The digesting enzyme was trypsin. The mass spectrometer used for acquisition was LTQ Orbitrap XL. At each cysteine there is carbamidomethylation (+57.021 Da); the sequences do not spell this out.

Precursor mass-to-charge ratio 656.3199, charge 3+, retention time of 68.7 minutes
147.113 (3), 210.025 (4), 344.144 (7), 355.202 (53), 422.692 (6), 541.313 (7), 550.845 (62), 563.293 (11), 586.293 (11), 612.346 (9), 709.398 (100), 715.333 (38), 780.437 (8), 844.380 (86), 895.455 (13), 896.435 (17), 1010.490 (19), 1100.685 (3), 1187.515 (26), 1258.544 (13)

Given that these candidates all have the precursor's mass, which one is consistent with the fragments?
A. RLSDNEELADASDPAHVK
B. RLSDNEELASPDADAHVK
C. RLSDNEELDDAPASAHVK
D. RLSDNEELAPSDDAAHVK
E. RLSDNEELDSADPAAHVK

(C)
Series b and y, matched ions: 6 for A, 6 for B, 14 for C, 6 for D and 7 for E.

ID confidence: high
Fragment annotation: 147.113 [y1] | 344.144 [internal LDD] | 355.202 [y7++] | 422.692 [b7++] | 541.313 [y5] | 563.293 [internal PASAHV] | 586.293 [b5] | 612.346 [y6] | 709.398 [y7] | 715.333 [b6] | 780.437 [y8] | 844.380 [b7] | 895.455 [y9] | 1010.490 [y10] | 1187.515 [b10] | 1258.544 [b11]